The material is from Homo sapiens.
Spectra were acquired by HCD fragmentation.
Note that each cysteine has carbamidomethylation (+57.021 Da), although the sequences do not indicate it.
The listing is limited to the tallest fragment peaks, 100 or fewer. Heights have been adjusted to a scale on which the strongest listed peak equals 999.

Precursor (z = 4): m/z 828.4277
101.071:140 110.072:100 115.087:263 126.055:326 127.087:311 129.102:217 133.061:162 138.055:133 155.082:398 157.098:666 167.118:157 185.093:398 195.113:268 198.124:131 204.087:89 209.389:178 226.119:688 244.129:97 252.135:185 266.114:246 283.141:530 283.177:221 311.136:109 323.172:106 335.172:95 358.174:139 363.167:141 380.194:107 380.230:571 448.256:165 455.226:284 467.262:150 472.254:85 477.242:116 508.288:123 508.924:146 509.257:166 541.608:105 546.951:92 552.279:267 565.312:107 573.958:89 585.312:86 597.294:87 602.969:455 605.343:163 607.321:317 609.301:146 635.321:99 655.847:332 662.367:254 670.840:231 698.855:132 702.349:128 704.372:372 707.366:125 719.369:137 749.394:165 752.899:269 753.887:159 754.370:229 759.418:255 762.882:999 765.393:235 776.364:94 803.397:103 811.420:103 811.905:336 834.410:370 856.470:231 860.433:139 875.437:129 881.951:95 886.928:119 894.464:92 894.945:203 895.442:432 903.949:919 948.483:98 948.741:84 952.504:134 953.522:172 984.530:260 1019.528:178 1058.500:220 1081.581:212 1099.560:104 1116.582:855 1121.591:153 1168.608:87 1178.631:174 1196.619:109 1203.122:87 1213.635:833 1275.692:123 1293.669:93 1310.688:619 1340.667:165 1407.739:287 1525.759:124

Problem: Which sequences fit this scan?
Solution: SPPGKPQGPPPQGGNQPQGPPPPPGKPQGPPPQGG (confidence 99%)

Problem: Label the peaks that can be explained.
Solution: 101.07 is imm Q, 127.09 is int. PG-CO, 133.06 is y2+, 155.08 is int. PG, 157.10 is a2+, 167.12 is int. PP-CO, 185.09 is b2+, 195.11 is int. PP, 198.12 is int. PQ-CO, 226.12 is int. PQ, 252.14 is int. PPG, 283.14 is int. PQG, 283.18 is int. PGK, 323.17 is int. PPQ, 358.17 is y4+, 380.19 is int. PQGP, 380.23 is int. PPGK, 455.23 is y5+, 467.26 is b5+, 472.25 is b10++, 508.29 is int. PGKPQ, 552.28 is y6+, 565.31 is int. PGKPQG, 605.34 is int. PPGKPQ, 607.32 is y13++, 609.30 is y7+, 655.85 is y14++, 698.86 is b15++, 704.37 is y15++, 749.39 is b8+, 752.90 is y16++, 754.37 is b16-NH3++, 762.88 is b16++, 834.41 is y9+, 875.44 is b18++, 894.95 is b19-H2O++, 895.44 is b19-NH3++, 903.95 is b19++, 1019.53 is y11+, 1099.56 is y12-NH3+, 1116.58 is y12+, 1168.61 is b12+, 1213.64 is y13+, 1293.67 is y14-NH3+, 1310.69 is y14+, 1407.74 is y15+

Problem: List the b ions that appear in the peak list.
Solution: b2, b5, b8, b10, b12, b15, b16, b18 and b19.